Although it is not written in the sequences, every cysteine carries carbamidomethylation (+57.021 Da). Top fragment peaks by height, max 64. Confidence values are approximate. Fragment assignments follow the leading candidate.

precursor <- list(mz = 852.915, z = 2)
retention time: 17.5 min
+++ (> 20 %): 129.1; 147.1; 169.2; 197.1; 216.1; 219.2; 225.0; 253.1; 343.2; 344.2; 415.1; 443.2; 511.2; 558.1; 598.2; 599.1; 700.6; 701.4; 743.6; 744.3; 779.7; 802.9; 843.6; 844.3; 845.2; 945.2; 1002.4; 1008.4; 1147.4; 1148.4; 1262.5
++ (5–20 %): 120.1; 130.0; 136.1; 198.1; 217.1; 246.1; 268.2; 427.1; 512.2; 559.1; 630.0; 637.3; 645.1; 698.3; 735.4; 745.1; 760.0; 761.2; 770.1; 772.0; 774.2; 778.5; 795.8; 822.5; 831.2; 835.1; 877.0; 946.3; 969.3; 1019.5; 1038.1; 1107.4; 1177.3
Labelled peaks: y1-H2O = 129.1; y1 = 147.1; b2 = 219.2; y2 = 246.1; y3 = 343.2; a4 = 415.1; b4 = 443.2; y5 = 511.2; y5 isotope = 512.2; b5 = 558.1; y6 = 598.2; b6 = 645.1; y13++ = 700.6; y14++ = 744.3; b7 = 760.0; prec-H2O++ = 843.6; y9 = 945.2; y9 isotope = 946.3; b9 = 1008.4; b10 = 1107.4; y11 = 1147.4; y12 = 1262.5
Proposed peptide: FASHDSDTFVSPAPVK 99%
Modified residues: none
Formula: C77H113N19O25
Theoretical neutral mass: 1703.8155 Da
Share of listed intensity explained: 49%
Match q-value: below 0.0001
Order taken from the database: F1-A2, T8-F9, P12-A13

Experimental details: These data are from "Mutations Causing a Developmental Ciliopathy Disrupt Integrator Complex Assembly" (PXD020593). The study covers Drosophila melanogaster and Homo sapiens. Recorded for this sample: strain: S2. Digested with trypsin. Data were collected on Orbitrap Fusion. Expect fragment mass errors of up to 0.5 m/z.